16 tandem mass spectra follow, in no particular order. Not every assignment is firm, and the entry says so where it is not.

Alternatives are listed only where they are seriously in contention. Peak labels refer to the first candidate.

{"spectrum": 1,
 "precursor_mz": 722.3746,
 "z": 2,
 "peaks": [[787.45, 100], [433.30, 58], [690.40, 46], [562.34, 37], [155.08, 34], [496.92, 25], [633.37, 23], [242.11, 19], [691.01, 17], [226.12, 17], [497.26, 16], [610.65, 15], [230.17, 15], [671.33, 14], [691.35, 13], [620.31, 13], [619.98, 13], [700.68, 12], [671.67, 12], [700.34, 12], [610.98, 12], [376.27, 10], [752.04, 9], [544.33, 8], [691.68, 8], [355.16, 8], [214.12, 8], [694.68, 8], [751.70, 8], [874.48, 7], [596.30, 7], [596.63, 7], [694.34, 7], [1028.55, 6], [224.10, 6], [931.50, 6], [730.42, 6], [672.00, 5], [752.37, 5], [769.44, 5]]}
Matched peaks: none made
Call: no peptide assigned

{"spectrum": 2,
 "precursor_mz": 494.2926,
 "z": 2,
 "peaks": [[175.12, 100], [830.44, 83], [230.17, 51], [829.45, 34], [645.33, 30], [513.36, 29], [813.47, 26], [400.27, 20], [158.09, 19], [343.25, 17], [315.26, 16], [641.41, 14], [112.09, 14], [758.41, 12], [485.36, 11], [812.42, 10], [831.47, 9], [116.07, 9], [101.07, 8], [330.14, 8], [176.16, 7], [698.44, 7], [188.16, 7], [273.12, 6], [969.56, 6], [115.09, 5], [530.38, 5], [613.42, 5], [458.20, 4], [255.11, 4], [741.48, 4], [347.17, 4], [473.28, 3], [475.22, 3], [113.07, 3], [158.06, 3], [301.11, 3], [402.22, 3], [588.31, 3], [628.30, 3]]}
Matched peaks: 101.07 (Q immonium); 112.09 (R-NH3 immonium); 158.09 (y1-NH3); 175.12 (y1); 230.17 (whole tag); 273.12 (y2-NH3); 301.11 (QGD internal); 315.26 (a1); 330.14 (y3-NH3); 343.25 (b1); 347.17 (y3); 400.27 (b2); 458.20 (y4-NH3); 475.22 (y4); 485.36 (a3); 513.36 (b3); 588.31 (y5); 613.42 (a4); 628.30 (y6-NH3); 641.41 (b4); 645.33 (y6); 698.44 (b5); 813.47 (b6)
Call: (+229.16)-IGLQGDR - 95%
Modified residues: a TMT 6/10/11-plex tag on the N-terminus
Precursor mass error: -0.5 ppm

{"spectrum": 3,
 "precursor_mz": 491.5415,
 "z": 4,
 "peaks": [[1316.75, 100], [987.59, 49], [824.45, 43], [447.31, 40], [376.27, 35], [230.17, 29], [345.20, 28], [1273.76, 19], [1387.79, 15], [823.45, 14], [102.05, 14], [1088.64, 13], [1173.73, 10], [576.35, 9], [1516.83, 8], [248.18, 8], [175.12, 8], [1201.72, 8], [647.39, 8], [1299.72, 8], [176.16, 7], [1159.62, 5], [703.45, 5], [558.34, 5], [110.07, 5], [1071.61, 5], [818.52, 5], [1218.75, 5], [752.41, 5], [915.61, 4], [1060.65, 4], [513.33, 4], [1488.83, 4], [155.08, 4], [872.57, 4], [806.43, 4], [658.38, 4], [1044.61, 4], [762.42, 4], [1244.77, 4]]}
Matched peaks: 102.05 (E immonium); 230.17 (whole tag); 376.27 (y1); 447.31 (y2); 558.34 (y3-H2O); 576.35 (y3); 647.39 (y4); 762.42 (y5); 872.57 (b3); 987.59 (b4); 1060.65 (a5); 1071.61 (b5-NH3); 1088.64 (b5); 1173.73 (a6); 1201.72 (b6); 1299.72 (b7-NH3); 1316.75 (b7); 1387.79 (b8); 1488.83 (a9); 1516.83 (b9)
Call: (+229.16)-RK(+229.16)EDTIDAEAK(+229.16) - 98%
Modified residues: a TMT 6/10/11-plex tag on the N-terminus, a TMT 6/10/11-plex tag on K2 and a TMT 6/10/11-plex tag on K11
Precursor mass error: +0.7 ppm
Source protein: Uncharacterized protein (NEMVEDRAFT_v1g248223, A7SZJ7)
Taxon: Nematostella vectensis

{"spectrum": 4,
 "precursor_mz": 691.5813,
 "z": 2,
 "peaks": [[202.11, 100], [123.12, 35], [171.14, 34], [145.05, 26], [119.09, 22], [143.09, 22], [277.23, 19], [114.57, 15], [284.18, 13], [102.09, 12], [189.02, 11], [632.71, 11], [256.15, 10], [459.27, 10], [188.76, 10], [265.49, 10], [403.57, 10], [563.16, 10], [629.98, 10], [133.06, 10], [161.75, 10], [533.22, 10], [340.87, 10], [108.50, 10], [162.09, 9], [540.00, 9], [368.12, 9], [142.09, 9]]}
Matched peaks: none made
Call: none found

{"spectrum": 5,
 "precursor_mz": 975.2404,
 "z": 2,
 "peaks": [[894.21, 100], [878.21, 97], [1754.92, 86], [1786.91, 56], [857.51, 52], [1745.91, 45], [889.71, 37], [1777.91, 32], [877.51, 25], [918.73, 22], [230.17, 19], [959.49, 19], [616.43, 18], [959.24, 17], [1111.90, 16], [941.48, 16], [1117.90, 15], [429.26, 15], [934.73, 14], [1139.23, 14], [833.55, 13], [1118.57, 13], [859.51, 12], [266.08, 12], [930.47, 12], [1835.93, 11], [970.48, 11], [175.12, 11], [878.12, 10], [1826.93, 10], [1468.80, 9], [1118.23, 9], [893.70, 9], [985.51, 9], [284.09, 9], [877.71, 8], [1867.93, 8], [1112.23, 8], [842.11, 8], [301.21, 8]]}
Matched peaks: none made
Call: unassigned

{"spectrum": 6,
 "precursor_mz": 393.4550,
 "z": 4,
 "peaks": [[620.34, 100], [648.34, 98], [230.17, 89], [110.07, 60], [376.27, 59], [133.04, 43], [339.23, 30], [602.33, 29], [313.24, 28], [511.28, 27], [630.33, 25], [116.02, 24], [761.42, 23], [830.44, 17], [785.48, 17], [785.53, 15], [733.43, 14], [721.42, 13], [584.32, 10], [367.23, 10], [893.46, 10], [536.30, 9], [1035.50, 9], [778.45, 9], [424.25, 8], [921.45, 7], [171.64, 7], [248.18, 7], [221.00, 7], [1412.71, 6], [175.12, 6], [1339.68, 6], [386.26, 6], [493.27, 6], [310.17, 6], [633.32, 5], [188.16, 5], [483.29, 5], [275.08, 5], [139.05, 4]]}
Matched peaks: 110.07 (H immonium); 133.04 (C(cam) immonium); 230.17 (whole tag); 275.08 (C(+57.02)N internal); 339.23 (a1); 367.23 (b1); 376.27 (y1); 424.25 (b2); 483.29 (a3); 493.27 (b3-H2O); 511.28 (b3); 536.30 (y2); 620.34 (a4); 630.33 (b4-H2O); 633.32 (y3-NH3); 648.34 (b4); 733.43 (a5); 761.42 (b5); 893.46 (a6); 921.45 (b6); 1035.50 (b7)
Call: (+229.16)-HGSHLC(+57.02)NC(+57.02)K(+229.16) - 99%
Modified residues: a TMT 6/10/11-plex tag on the N-terminus, carbamidomethylation on C6, carbamidomethylation on C8 and a TMT 6/10/11-plex tag on K9
Precursor mass error: -0.1 ppm
Source protein: EGF-like domain-containing protein (NEMVEDRAFT_v1g87929, A7RNQ6)
Taxon: Nematostella vectensis

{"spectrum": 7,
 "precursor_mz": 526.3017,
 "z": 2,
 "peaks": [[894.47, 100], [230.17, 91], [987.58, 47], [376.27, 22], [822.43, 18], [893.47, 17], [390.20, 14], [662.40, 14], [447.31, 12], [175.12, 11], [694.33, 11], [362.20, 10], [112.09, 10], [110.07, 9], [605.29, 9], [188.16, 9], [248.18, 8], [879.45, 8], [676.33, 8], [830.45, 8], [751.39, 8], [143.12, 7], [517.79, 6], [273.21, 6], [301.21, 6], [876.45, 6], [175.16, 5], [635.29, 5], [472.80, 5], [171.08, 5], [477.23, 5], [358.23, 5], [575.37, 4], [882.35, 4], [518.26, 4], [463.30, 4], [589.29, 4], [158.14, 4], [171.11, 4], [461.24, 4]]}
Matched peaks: 230.17 (whole tag); 362.20 (a3); 376.27 (y1); 390.20 (b3); 461.24 (b4); 463.30 (y2); 517.79 (precursor-NH3 2+); 589.29 (b5); 662.40 (y4); 676.33 (b6)
Call: (+42.01)-ALYAQSK(+229.16) - 50%

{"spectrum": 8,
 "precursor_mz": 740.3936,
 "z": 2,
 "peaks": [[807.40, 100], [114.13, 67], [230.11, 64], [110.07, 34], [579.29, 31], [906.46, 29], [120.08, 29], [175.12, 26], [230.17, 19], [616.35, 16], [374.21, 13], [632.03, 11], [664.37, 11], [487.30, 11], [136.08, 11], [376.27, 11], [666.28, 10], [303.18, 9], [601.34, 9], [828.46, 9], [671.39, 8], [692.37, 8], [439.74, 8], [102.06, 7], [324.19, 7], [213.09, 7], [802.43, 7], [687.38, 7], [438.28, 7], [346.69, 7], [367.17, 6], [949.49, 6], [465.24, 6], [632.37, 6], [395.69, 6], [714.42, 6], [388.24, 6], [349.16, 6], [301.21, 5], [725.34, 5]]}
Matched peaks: none made
Call: unassigned

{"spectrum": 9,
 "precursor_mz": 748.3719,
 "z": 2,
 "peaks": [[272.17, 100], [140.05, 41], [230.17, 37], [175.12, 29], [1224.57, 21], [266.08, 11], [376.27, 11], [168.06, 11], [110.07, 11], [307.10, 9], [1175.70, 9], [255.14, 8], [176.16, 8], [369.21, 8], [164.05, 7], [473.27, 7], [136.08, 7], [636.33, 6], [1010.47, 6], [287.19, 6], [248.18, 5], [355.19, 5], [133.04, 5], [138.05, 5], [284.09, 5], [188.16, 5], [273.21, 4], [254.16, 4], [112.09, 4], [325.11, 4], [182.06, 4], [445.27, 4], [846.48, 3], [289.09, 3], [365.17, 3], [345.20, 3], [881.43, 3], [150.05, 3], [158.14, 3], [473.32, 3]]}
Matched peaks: 112.09 (R-NH3 immonium); 136.08 (Y immonium); 175.12 (y1); 230.17 (whole tag); 254.16 (y2-H2O); 255.14 (y2-NH3); 272.17 (y2); 287.19 (b1); 445.27 (a2); 473.27 (b2); 636.33 (b3); 881.43 (b6); 1010.47 (b7); 1224.57 (b9)
Call: (+229.16)-GWYTGSEVDPR - 95%
Modified residues: a TMT 6/10/11-plex tag on the N-terminus
Precursor mass error: -0.9 ppm
Source protein: Uncharacterized protein (NEMVEDRAFT_v1g208243, A7S831)
Taxon: Nematostella vectensis

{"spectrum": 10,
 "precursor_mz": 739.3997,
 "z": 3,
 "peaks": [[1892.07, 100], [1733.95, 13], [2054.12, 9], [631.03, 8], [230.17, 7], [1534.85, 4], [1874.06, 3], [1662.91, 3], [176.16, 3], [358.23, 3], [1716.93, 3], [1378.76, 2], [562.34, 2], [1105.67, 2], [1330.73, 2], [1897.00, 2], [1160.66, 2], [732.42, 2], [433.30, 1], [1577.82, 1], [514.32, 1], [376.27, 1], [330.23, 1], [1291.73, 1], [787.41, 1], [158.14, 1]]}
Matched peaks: none made
Call: unknown

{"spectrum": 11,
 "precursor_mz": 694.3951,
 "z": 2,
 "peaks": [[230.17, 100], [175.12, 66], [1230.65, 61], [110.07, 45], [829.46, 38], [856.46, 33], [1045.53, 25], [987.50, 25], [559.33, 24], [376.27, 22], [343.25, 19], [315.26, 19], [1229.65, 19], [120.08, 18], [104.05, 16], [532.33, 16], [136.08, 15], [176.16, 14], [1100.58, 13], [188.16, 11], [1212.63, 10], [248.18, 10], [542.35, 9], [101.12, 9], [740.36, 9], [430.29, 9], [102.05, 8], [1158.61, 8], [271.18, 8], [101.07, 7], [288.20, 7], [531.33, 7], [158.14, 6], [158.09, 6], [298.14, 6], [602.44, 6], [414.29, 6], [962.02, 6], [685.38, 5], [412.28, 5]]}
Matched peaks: 102.05 (E immonium); 104.05 (M immonium); 158.09 (y1-NH3); 175.12 (y1); 230.17 (whole tag); 271.18 (y2-NH3); 288.20 (y2); 298.14 (EPA internal); 315.26 (a1); 343.25 (b1); 430.29 (b2); 531.33 (a3); 532.33 (y4); 559.33 (b3); 685.38 (precursor-H2O 2+); 829.46 (y7); 856.46 (b6); 987.50 (b7); 1045.53 (y9); 1100.58 (b8)
Call: (+229.16)-LSEPAEMLIR - 98%
Modified residues: a TMT 6/10/11-plex tag on the N-terminus
Precursor mass error: +0.9 ppm
Source protein: NTR domain-containing protein (NEMVEDRAFT_v1g218920, A7SX91)
Taxon: Nematostella vectensis

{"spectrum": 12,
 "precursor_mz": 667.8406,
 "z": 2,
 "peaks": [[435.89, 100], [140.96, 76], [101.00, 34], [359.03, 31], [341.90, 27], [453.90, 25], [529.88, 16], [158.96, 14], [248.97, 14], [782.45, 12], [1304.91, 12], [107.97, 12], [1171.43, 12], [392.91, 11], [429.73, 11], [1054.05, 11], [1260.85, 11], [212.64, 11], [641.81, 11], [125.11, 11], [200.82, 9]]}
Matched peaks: none made
Call: unassigned

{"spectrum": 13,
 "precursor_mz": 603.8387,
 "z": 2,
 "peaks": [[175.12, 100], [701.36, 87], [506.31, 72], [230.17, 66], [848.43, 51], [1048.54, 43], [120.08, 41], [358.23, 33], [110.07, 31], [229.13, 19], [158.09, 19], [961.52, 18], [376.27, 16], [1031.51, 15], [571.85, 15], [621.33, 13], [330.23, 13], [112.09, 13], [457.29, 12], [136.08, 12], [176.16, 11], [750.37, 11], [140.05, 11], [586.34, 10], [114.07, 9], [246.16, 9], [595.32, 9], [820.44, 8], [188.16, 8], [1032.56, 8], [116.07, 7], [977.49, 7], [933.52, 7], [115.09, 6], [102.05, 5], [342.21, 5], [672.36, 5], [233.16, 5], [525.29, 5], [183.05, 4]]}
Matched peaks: 102.05 (E immonium); 112.09 (R-NH3 immonium); 120.08 (F immonium); 158.09 (y1-NH3); 175.12 (y1); 229.13 (y2-NH3); 230.17 (whole tag); 246.16 (y2); 330.23 (a1); 342.21 (y3-NH3); 358.23 (b1); 457.29 (b2); 506.31 (y4); 586.34 (b3); 595.32 (precursor-NH3 2+); 621.33 (y5); 701.36 (b4); 750.37 (y6); 820.44 (a5); 848.43 (b5); 933.52 (a6); 961.52 (b6); 1032.56 (b7)
Call: (+229.16)-QVEDFLAR - 95%
Modified residues: a TMT 6/10/11-plex tag on the N-terminus
Precursor mass error: +1.8 ppm

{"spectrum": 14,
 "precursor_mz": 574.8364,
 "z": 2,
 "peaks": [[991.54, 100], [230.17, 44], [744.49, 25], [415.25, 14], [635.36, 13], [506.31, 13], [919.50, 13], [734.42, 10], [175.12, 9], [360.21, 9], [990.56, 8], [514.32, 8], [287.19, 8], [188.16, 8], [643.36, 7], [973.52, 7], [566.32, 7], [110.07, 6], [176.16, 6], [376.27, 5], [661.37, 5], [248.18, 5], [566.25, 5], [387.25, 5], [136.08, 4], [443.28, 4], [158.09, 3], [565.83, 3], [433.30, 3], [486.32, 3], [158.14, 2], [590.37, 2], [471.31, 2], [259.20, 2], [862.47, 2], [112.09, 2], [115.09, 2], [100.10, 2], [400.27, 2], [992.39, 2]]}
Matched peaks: none made
Call: unidentified

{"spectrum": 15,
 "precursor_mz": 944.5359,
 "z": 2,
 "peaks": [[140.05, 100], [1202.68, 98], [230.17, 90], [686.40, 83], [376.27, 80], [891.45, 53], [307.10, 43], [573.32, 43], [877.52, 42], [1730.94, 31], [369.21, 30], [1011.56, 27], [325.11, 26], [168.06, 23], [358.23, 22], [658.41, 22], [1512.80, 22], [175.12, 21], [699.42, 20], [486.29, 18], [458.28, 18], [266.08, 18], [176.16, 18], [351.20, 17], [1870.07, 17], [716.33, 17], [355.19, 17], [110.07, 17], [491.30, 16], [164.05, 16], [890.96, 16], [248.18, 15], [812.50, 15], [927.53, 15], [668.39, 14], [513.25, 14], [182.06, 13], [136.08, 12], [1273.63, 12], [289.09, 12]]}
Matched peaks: 230.17 (whole tag); 358.23 (b1); 376.27 (y1); 486.29 (b2); 491.30 (y2); 573.32 (b3); 658.41 (a4); 668.39 (b4-H2O); 686.40 (b4); 877.52 (y6); 1011.56 (b7); 1202.68 (y9); 1512.80 (b12)
Call: (+229.16)-QQSIPLDSSLVDK(+229.16) - 80%

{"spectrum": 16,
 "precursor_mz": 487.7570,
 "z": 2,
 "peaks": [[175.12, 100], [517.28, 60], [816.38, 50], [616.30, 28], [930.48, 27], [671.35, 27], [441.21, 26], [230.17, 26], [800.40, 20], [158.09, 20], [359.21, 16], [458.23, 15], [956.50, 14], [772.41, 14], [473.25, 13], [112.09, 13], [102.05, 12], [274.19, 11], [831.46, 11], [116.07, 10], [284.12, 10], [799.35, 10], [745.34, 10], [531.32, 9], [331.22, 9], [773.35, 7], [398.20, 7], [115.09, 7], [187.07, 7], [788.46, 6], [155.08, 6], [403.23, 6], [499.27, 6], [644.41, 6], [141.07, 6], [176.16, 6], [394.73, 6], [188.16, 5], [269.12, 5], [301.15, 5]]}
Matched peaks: 102.05 (E immonium); 112.09 (R-NH3 immonium); 155.08 (PG internal); 158.09 (y1-NH3); 175.12 (y1); 187.07 (GE internal); 230.17 (whole tag); 284.12 (PGE internal); 331.22 (a1); 359.21 (b1); 441.21 (y4-NH3); 458.23 (y4); 499.27 (b3-H2O); 517.28 (b3); 616.30 (y6); 671.35 (b5); 800.40 (b6)
Call: (+229.16)-EGTPGER - 50%

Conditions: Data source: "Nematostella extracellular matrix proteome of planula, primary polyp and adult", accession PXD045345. Sample organism: Nematostella vectensis. Digestion: trypsin. Mass spectrometer: Q Exactive.